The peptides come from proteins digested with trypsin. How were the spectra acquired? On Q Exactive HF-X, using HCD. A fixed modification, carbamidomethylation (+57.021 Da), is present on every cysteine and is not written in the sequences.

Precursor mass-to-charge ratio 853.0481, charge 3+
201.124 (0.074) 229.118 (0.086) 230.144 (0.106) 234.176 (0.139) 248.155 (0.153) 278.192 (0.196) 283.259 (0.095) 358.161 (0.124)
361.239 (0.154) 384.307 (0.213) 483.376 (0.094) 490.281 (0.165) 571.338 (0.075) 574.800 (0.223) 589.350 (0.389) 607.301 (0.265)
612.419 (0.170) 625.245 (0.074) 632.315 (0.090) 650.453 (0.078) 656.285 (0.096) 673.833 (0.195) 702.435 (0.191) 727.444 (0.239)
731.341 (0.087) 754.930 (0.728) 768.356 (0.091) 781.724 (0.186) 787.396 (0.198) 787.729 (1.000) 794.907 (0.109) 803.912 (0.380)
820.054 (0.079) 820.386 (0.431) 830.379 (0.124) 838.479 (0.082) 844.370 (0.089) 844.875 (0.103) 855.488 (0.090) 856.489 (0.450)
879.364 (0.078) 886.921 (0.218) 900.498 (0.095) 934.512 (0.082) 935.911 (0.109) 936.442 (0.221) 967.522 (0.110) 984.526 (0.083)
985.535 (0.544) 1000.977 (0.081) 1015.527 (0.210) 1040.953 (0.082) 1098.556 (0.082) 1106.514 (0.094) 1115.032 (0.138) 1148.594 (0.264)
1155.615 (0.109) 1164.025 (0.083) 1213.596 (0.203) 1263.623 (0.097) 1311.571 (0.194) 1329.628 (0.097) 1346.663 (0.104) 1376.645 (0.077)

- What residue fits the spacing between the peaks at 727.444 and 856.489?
  Gap 129.045: glutamate (E), residue mass 129.043.

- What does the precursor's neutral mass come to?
  It is 2556.122 Da, since (m/z − 1.00728) × 3 gives that value.

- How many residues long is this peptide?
  20 residues in total.

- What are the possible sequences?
  K(+4.03)DIEVLS(+79.97)EDT(+79.97)DYEEDEVTK(+4.03)K(+4.03)
Estimated probability: 0.99

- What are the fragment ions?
  283.259 y2, 384.307 y3, 483.376 y4, 612.419 y5, 727.444 y6, 856.489 y7, 985.535 y8, 1148.594 y9, 574.800 y9(2+), 1263.623 y10, 632.315 y10(2+), 248.155 b2, 361.239 b3, 490.281 b4, 589.350 b5, 702.435 b6, 838.479 y7-H2O, 967.522 y8-H2O, 1346.663 y11-H3PO4, 673.833 y11-H3PO4(2+), 731.341 y12-H3PO4(2+), 879.364 y14-H3PO4(2+), 935.911 y15-H3PO4(2+), 1106.514 y18-H3PO4(2+), 1164.025 y19-H3PO4(2+), 230.144 b2-H2O, 571.338 b5-H2O, 900.498 b8-H3PO4, 1015.527 b9-H3PO4, 1311.571 b11-H3PO4, 656.285 b11-H3PO4(2+), 820.386 parent-H3PO4(3+), 201.124 int VT, 229.118 int DI, 234.176 int TK(+4.03), 358.161 int DIE

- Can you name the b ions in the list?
  b2, b3, b4, b5 and b6.